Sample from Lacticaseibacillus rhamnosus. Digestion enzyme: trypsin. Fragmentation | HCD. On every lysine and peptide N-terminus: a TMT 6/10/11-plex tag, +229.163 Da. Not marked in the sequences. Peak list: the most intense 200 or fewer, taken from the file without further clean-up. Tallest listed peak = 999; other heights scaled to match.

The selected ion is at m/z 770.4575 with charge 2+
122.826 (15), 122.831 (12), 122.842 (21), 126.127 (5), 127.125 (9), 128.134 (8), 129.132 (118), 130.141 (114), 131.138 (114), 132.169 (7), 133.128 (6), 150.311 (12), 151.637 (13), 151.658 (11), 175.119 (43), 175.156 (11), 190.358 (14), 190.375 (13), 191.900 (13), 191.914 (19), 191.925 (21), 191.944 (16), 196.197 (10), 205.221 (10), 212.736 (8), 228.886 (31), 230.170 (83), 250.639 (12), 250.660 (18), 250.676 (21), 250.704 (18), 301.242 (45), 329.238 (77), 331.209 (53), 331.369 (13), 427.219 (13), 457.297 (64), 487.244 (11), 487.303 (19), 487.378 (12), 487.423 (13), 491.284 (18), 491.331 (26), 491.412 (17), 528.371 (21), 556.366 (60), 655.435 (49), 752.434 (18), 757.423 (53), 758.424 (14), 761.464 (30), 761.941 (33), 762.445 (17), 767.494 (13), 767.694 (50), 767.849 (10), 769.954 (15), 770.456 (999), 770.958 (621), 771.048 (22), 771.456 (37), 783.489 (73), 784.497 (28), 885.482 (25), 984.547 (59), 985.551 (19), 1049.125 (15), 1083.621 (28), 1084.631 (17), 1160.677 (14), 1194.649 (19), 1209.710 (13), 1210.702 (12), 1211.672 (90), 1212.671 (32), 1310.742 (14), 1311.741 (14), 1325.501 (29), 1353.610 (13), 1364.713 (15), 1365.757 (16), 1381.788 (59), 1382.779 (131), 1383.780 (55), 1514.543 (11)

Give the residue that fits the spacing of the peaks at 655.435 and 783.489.
The spacing of 128.054 matches glutamine (Q), whose residue mass is 128.059.

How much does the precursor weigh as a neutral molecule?
The m/z less the proton mass (1.00728), all multiplied by 2, is 1538.900 Da.

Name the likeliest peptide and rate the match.
VQVVQPSIEGVR, firm

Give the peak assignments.
770.456 [prec++] | 770.958 [prec++ isotope] | 129.132 [tag reporter] | 130.141 [tag reporter] | 131.138 [tag reporter] | 1211.672 [y11] | 230.170 [cleaved tag] | 329.238 [b1] | 783.489 [b5] | 457.297 [b2] | 556.366 [b3] | 984.547 [y9] | 331.209 [y3] | 757.423 [y7] | 655.435 [b4] | 301.242 [a1] | 175.119 [y1] | 771.456 [prec++ 2nd isotope] | 761.941 [prec-NH3++] | 1212.671 [y11 isotope] | 1083.621 [y10] | 784.497 [b5 isotope] | 885.482 [y8] | 528.371 [a3] | 985.551 [y9 isotope] | 1194.649 [y11-NH3] | 1084.631 [y10 isotope] | 762.445 [prec-NH3++ isotope] | 758.424 [y7 isotope] | 1209.710 [b9] | 427.219 [internal-PSIE] | 127.125 [tag reporter] | 128.134 [tag reporter] | 126.127 [tag reporter]